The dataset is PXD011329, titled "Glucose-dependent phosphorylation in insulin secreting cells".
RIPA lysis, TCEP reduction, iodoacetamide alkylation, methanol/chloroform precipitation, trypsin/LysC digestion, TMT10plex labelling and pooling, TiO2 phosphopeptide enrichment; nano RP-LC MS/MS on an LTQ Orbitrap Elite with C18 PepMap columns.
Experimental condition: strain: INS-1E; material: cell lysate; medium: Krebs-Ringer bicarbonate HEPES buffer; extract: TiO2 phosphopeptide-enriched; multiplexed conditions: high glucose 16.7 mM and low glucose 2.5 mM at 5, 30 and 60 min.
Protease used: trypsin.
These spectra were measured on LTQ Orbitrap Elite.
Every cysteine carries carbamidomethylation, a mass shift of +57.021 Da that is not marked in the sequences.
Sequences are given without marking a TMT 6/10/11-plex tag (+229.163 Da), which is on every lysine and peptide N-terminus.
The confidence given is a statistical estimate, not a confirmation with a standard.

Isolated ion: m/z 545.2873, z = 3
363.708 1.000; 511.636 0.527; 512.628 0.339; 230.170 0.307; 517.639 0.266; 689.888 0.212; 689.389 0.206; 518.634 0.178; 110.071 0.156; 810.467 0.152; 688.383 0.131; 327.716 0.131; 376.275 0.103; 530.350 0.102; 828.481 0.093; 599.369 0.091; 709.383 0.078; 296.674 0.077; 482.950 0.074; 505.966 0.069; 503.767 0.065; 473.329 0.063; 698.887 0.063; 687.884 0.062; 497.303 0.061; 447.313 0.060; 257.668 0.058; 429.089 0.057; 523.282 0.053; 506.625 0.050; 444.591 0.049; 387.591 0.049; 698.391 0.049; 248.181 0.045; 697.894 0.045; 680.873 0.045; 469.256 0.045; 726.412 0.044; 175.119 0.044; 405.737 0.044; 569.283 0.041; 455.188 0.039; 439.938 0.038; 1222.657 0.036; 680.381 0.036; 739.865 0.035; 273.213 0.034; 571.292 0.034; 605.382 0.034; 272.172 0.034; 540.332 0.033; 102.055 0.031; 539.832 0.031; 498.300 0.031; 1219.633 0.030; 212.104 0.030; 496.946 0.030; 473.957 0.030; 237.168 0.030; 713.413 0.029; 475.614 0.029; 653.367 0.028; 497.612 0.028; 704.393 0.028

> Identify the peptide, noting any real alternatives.
QRPDPNS(+79.97)GPK - high, 99%

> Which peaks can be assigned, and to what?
[(230.170, "cleaved tag"), (237.168, "y2²⁺"), (257.668, "b2²⁺"), (363.708, "b4²⁺"), (376.275, "y1"), (405.737, "y6-H3PO4²⁺"), (469.256, "b6²⁺"), (473.329, "y2"), (497.303, "b2-NH3"), (503.767, "b7-H3PO4²⁺"), (512.628, "parent-H3PO4³⁺"), (530.350, "y3"), (599.369, "y4-H3PO4"), (709.383, "b4-NH3"), (713.413, "y5-H3PO4"), (726.412, "b4"), (810.467, "y6-H3PO4")]